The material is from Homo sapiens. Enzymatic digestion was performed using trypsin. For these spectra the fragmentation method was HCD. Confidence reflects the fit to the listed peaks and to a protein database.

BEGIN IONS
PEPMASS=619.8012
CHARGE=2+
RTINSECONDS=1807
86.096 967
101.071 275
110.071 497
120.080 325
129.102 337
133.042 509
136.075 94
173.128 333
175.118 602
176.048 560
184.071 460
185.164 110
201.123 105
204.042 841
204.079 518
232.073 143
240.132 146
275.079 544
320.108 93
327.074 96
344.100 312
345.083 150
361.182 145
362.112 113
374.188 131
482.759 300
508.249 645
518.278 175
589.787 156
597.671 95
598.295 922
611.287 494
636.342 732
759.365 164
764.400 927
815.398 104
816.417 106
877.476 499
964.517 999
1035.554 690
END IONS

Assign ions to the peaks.
175.118: y1 +R
361.182: y3 +GE
508.249: y4 +F
636.342: y5 +K
764.400: y6 +Q
877.476: y7 +L
964.517: y8 +S
482.759: y8^2
1035.554: y9 +A
518.278: y9^2
204.042: b1 +[Carbamyl]-C[Carbamidomethyl]
275.079: b2 +A
362.112: b3 +S
374.188: y6-NH3^2
344.100: b3-H2O
176.048: a1
611.287: prec-NH3^2
173.128: internal-SL-CO
201.123: internal-SL
86.096: imm. L/I
101.071: imm. Q
120.080: imm. F
133.042: imm. C(cam)

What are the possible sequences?
[Carbamyl]-C[Carbamidomethyl]ASLQKFGER
Estimated confidence: very high, 99%

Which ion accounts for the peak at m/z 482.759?
Identity of m/z 482.759: y8^2 - the last 8 residues (SLQKFGER), charge 2+.